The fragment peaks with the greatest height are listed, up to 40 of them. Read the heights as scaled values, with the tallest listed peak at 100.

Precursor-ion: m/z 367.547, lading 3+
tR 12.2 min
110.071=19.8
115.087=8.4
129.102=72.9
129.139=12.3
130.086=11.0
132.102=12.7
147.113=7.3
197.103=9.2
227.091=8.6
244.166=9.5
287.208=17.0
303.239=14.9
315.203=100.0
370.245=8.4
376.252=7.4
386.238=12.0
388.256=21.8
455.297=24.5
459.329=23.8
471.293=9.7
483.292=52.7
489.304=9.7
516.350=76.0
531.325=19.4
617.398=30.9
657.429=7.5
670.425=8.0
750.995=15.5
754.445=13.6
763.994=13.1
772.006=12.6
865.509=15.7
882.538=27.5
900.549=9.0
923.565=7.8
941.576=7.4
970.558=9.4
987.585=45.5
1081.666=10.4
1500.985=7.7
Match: GRNNKDRKL (confidence 0.90)
Modified residues: none; Intensity explained: 5%; Cleavages seen: 2 of 8; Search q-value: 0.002; Protein's organism: Homo sapiens; Measured neutral mass: 1099.619 Da; Stretches of unproven order: G1-K5, D6-K8
Labelled peaks: y1 132.10, y4 531.33, b2-NH3 197.10

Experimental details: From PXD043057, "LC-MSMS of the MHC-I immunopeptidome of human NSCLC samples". Material from Homo sapiens was analysed. Conditions of this sample: material: lung tumor tissue; clinical group: non-small cell lung carcinoma; extract: MHC class I immunoprecipitation (W6/32), eluted peptides. Note that the peptides were measured with no protease digestion. Acquisition instrument: orbitrap.